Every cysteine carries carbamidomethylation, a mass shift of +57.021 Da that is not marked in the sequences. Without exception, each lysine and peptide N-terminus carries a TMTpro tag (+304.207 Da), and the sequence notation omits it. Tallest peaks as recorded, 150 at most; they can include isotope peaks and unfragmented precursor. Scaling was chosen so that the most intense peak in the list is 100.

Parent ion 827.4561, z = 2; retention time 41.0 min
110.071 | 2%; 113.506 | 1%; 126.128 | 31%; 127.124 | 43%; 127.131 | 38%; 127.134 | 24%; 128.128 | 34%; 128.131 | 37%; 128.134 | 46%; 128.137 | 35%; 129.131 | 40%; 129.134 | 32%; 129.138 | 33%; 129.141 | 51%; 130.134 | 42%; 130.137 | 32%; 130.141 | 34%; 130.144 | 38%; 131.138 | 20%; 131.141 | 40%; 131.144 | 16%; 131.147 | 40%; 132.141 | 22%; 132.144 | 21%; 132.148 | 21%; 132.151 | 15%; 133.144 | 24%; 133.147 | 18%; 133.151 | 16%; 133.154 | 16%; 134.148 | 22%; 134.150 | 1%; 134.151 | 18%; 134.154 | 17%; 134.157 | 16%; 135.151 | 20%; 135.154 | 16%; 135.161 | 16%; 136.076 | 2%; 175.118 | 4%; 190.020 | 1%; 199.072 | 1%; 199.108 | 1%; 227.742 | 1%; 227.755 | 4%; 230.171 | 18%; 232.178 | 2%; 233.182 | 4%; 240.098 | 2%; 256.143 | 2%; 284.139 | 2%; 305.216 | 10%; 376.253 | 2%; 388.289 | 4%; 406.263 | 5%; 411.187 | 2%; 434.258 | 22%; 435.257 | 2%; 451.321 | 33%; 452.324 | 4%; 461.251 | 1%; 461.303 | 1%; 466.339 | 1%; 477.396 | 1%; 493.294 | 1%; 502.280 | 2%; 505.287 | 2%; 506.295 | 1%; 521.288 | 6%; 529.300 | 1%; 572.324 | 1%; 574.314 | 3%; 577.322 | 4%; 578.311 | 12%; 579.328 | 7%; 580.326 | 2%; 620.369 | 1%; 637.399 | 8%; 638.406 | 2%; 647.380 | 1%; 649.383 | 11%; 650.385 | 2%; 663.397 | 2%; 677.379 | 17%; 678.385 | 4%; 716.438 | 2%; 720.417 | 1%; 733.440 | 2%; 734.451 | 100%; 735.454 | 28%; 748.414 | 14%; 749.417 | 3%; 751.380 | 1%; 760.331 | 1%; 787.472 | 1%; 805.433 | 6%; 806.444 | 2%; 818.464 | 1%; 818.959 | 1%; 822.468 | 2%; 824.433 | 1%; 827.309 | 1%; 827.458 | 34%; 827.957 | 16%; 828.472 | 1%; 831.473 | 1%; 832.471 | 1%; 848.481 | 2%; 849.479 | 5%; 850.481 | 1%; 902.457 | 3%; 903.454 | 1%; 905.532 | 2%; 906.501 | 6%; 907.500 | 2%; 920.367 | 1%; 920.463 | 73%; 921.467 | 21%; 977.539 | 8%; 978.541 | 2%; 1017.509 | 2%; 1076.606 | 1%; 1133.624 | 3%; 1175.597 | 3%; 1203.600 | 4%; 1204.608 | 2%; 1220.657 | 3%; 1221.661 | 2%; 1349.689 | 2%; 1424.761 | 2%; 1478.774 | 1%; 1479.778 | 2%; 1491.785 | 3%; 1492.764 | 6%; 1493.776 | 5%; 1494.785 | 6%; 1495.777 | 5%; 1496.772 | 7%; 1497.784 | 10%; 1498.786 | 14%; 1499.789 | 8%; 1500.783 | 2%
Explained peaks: y1 451.32; y2 637.40; y3 734.45; y4 849.48; y5 906.50; y6 977.54; y7 1076.61; y8 1133.62; y9 1220.66; b1 434.26; b2 521.29; b3 578.31; b4 677.38; b5 748.41; b6 805.43; b7 920.46; b8 1017.51; b9 1203.60; y2-NH3 620.37; y3-H2O 716.44; y4-H2O 831.47; b7-H2O 902.46; a1 406.26; a2 493.29; a4 649.38; a5 720.42; a9 1175.60; parent(2+) 827.46; PW-CO internal 256.14; PW internal 284.14; cleaved tag 305.22; reporter ion 126.13; reporter ion 127.12; reporter ion 127.13; reporter ion 127.13; reporter ion 128.13; reporter ion 128.13; reporter ion 128.13; reporter ion 128.14; reporter ion 129.13; reporter ion 129.13; reporter ion 129.14; reporter ion 129.14; reporter ion 130.13; reporter ion 130.14; reporter ion 130.14; reporter ion 130.14; reporter ion 131.14; reporter ion 131.14; reporter ion 131.14; reporter ion 131.15; reporter ion 132.14; reporter ion 132.14; reporter ion 132.15; reporter ion 132.15; reporter ion 133.14; reporter ion 133.15; reporter ion 133.15; reporter ion 133.15; reporter ion 134.15; reporter ion 134.15; reporter ion 134.15; reporter ion 134.15; reporter ion 134.16; reporter ion 135.15; reporter ion 135.15; reporter ion 135.16; b1 iso1 435.26; y1 iso1 452.32; y2 iso1 638.41; a4 iso1 650.39; b4 iso1 678.39; y3 iso1 735.45; b5 iso1 749.42; b6 iso1 806.44; parent(2+) iso1 827.96; y4-H2O iso1 832.47; y4 iso1 850.48; b7-H2O iso1 903.45; y5 iso1 907.50; b7 iso1 921.47; y6 iso1 978.54; b9 iso1 1204.61; y9 iso1 1221.66
Best candidate: ESGVAGDPWK 99%
Chemical formula: C62[13C]14H118N14[15N]4O22; Calculated monoisotopic mass: 1652.9019 Da; Share of listed intensity explained: 89%; Bonds covered: 9 of 9; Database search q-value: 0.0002; Source protein: Lysine-rich nucleolar protein 1 (KNOP1, Q1ED39); Protein's organism: Homo sapiens

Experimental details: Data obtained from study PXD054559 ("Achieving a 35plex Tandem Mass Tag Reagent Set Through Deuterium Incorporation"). Origin (species): Homo sapiens. Conditions of this sample: material: cells. Proteolysis: trypsin. Tandem mass spectra were obtained by HCD.